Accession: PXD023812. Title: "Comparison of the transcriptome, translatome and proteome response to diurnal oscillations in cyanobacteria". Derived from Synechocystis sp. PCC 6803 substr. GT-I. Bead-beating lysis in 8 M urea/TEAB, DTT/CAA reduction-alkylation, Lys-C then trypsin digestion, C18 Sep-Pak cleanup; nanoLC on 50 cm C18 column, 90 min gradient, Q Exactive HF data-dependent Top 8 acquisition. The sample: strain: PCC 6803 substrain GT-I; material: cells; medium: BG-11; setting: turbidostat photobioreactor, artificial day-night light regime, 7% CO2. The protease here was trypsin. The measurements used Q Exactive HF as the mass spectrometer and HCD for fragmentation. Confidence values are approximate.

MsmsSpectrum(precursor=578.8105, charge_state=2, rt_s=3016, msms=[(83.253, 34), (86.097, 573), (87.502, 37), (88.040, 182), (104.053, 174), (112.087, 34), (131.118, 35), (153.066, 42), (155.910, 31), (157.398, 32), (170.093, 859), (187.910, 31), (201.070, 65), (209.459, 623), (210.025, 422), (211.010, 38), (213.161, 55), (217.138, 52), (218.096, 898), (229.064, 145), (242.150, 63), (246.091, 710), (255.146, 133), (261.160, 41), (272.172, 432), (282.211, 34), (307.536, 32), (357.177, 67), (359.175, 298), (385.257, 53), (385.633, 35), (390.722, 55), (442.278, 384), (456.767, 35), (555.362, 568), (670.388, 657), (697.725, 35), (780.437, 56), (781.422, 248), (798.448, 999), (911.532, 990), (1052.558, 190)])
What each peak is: y2 at 272.17, y3 at 385.26, y4 at 442.28, y5 at 555.36, y6 at 670.39, y7 at 798.45, y8 at 911.53, b2 at 246.09, b3 at 359.18, y2-NH3 at 255.15, y7-H2O at 780.44, y7-NH3 at 781.42, y7-H2O++ at 390.72, b2-NH3 at 229.06, a2 at 218.10, internal LQ at 242.15, internal LQD at 357.18, Imm-L/I at 86.10, Imm-D at 88.04, Imm-M at 104.05, Imm-R-NH3 at 112.09
Call: NMLQDLGLPR (prob. 99%)
PTMs: none
Monoisotopic mass: 1155.6070 Da
Mass error: -0.5 ppm
Explained intensity: 74%
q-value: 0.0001
Observed mass: 1155.606 Da
Order taken from the database: N1-M2, P9-R10